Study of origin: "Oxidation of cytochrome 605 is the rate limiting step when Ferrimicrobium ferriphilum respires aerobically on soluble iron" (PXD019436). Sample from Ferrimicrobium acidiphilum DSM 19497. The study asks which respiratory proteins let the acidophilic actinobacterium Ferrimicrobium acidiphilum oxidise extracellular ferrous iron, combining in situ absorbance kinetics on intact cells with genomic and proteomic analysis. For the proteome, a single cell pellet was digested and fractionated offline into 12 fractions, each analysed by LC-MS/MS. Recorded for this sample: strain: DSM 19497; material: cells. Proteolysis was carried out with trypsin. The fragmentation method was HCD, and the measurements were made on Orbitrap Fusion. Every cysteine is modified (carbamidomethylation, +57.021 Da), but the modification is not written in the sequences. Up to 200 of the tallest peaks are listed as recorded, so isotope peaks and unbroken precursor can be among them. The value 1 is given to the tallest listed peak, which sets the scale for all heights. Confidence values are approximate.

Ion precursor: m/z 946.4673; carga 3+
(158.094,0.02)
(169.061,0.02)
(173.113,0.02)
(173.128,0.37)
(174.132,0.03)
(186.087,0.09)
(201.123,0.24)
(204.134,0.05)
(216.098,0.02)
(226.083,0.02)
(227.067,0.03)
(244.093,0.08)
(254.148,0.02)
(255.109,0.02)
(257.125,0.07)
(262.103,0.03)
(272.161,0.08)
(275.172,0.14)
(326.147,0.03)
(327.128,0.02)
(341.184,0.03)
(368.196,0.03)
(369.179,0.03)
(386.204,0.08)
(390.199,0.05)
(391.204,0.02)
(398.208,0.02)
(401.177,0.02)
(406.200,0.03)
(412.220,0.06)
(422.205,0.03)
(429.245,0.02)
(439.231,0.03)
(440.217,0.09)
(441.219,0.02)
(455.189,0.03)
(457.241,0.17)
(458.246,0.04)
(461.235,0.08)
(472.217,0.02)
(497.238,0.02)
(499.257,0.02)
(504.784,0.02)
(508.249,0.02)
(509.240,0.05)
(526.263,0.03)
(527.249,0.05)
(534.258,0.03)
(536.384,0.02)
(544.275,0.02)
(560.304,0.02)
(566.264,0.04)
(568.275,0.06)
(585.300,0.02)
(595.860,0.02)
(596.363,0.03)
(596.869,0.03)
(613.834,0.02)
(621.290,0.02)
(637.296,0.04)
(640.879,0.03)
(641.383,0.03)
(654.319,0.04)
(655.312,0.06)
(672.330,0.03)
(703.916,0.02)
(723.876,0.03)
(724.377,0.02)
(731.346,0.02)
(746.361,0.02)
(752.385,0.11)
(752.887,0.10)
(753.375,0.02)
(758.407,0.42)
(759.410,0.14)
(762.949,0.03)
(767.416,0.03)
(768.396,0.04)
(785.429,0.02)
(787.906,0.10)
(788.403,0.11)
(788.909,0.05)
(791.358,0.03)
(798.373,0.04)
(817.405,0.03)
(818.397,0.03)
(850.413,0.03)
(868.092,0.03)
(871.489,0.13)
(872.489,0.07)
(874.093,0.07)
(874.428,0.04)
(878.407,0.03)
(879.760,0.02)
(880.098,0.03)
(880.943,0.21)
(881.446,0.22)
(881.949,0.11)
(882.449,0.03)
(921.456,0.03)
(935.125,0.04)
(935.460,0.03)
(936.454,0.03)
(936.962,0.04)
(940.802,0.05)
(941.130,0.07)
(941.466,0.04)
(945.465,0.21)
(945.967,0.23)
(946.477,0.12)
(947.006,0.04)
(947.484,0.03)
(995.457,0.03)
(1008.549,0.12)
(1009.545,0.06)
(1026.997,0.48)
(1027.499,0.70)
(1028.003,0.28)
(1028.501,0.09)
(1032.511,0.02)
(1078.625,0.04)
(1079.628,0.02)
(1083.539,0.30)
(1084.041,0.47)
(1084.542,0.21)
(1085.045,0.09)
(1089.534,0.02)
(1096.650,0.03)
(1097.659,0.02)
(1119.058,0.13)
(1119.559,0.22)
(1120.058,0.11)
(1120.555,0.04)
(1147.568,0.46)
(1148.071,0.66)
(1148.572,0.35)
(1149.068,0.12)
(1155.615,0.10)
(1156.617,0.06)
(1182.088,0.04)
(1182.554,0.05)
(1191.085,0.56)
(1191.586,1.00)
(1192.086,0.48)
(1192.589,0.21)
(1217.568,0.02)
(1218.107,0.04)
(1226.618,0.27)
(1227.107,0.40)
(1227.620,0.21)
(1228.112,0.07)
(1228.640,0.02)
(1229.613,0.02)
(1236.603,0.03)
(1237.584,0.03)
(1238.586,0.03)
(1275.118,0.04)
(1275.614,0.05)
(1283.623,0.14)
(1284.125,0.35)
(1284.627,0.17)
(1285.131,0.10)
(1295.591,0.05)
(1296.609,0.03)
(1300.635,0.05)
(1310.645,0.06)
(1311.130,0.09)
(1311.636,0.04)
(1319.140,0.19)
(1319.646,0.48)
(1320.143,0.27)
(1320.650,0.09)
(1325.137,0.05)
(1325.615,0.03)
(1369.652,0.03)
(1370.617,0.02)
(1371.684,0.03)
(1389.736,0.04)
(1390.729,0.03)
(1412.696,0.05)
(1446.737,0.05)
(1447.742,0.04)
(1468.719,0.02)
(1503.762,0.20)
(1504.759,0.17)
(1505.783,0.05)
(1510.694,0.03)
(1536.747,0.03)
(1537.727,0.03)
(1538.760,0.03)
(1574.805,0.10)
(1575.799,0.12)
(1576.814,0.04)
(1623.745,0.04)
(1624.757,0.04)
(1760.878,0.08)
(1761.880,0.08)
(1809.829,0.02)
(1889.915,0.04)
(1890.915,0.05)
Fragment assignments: 204.134 = y2 +GK; 275.172 = y3 +A; 390.199 = y4 +D; 461.235 = y5 +A; 560.304 = y6 +V; 758.407 = y8 +PT; 871.489 = y9 +L; 1008.549 = y10 +H; 1155.615 = y11 +F; 613.834 = y12++ +A; 1446.737 = y14 +GY; 723.876 = y14++; 1503.762 = y15 +G; 752.385 = y15++; 1574.805 = y16 +A; 787.906 = y16++; 1760.878 = y17 +W; 880.943 = y17++; 1889.915 = y18 +E; 1026.997 = y19++ +Y; 1083.539 = y20++ +L; 1119.058 = y21++ +A; 1147.568 = y22++ +G; 1191.085 = y23++ +S; 1283.623 = y25++ +NA; 1319.140 = y26++ +A; 879.760 = y26+++; 201.123 = b2 +SI; 272.161 = b3 +A; 386.204 = b4 +N; 457.241 = b5 +A; 544.275 = b6 +S; 672.330 = b8 +GA; 936.454 = y18-H2O++; 1182.088 = y23-H2O++; 1275.118 = y25-NH3++; 254.148 = b3-H2O; 368.196 = b4-H2O; 369.179 = b4-NH3; 439.231 = b5-H2O; 440.217 = b5-NH3; 526.263 = b6-H2O; 527.249 = b6-NH3; 654.319 = b8-H2O; 655.312 = b8-NH3; 768.396 = b9-NH3; 173.128 = a2; 429.245 = a5; 940.802 = parent-NH3+++; 158.094 = AN-CO internal; 186.087 = AN internal; 216.098 = ASG internal; 244.093 = DAG internal; 257.125 = ANA internal; 406.200 = LYE internal; 174.132 = a2 isotope; 391.204 = y4 isotope; 441.219 = b5-NH3 isotope; 458.246 = b5 isotope; 724.377 = y14++ isotope; 752.887 = y15++ isotope; 759.410 = y8 isotope; 788.403 = y16++ isotope; 788.909 = y16++ 2nd isotope; 872.489 = y9 isotope; 880.098 = y26+++ isotope; 881.446 = y17++ isotope; 881.949 = y17++ 2nd isotope; 882.449 = y17++ 3rd isotope; 936.962 = y18-H2O++ isotope; 941.130 = parent-NH3+++ isotope; 941.466 = parent-NH3+++ 2nd isotope; 1009.545 = y10 isotope; 1027.499 = y19++ isotope; 1028.003 = y19++ 2nd isotope; 1028.501 = y19++ 3rd isotope; 1084.041 = y20++ isotope; 1084.542 = y20++ 2nd isotope; 1085.045 = y20++ 3rd isotope; 1119.559 = y21++ isotope; 1120.058 = y21++ 2nd isotope; 1120.555 = y21++ 3rd isotope; 1148.071 = y22++ isotope; 1148.572 = y22++ 2nd isotope; 1149.068 = y22++ 3rd isotope; 1156.617 = y11 isotope; 1191.586 = y23++ isotope; 1192.086 = y23++ 2nd isotope; 1192.589 = y23++ 3rd isotope; 1275.614 = y25-NH3++ isotope; 1284.125 = y25++ isotope; 1284.627 = y25++ 2nd isotope; 1285.131 = y25++ 3rd isotope; 1319.646 = y26++ isotope; 1320.143 = y26++ 2nd isotope; 1320.650 = y26++ 3rd isotope; 1447.742 = y14 isotope; 1504.759 = y15 isotope; 1575.799 = y16 isotope; 1576.814 = y16 2nd isotope; 1761.880 = y17 isotope; 1890.915 = y18 isotope
Best hit: SIANASGALYEWAGGYAFHLPTVADAGK
P(correct): 0.99
Modifications: none
Molecular formula: C130H189N33O39
Calculated mass: 2836.3820 Da
Precursor error: -0.7 ppm
Intensity explained: 77%
Backbone bonds with an ion: 23 of 27
Taxon: Ferrimicrobium acidiphilum